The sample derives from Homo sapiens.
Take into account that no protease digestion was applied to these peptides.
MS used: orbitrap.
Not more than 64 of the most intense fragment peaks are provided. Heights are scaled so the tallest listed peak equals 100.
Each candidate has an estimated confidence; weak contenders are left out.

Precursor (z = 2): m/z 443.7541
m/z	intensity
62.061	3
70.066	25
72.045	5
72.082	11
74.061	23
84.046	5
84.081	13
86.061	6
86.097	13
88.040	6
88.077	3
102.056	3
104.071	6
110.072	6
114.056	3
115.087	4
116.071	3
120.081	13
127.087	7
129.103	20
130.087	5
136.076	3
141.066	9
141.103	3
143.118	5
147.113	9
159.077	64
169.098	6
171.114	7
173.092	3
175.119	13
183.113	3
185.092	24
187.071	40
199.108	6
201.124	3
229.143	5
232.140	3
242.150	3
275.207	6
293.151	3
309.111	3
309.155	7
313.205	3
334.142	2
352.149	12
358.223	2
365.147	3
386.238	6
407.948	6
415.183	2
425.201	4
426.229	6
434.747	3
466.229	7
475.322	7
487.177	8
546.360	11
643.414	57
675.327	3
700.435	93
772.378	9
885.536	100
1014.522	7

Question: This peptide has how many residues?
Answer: It has 9 residues.

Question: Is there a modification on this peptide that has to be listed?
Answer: No, there is none to report.

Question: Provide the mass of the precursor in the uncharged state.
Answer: 885.494 Da, the result of (m/z minus 1.00728) times 2.

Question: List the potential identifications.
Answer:
1. DAGPASLKK, 0.99

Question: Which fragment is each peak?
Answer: 700.435 is y7; 159.077 is a2; 643.414 is y6; 187.071 is b2; 70.066 is imm. P; 129.103 is y1-H2O; 86.097 is imm. L/I; 84.081 is imm. K-NH3; 546.360 is y5; 147.113 is y1; 475.322 is y4; 386.238 is y8^2+; 275.207 is y2; 88.040 is a1; 169.098 is internal-PA; 130.087 is y1-NH3; 141.103 is internal-PA-CO; 434.747 is precursor-H2O^2+; 313.205 is y6-H2O^2+; 201.124 is internal-SL; 183.113 is internal-SL-H2O

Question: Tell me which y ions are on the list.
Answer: y1, y2, y4, y5, y6, y7 and y8.